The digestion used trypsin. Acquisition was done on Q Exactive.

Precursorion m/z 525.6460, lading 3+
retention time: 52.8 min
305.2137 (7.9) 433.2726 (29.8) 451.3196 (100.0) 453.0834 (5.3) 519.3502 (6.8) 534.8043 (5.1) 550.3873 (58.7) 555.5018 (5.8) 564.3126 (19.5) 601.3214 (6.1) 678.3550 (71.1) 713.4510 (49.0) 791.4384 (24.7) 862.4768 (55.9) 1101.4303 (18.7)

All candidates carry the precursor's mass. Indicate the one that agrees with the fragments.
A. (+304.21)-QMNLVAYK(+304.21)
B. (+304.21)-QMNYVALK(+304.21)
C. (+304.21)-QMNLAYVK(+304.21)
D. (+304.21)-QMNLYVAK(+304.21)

C
The counts of b and y ions that match are 5 for A, 4 for B, 8 for C and 5 for D.

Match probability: 0.99
Marked peaks: 305.2137 whole tag; 433.2726 b1; 451.3196 y1; 550.3873 y2; 564.3126 b2; 678.3550 b3; 713.4510 y3; 791.4384 b4; 862.4768 b5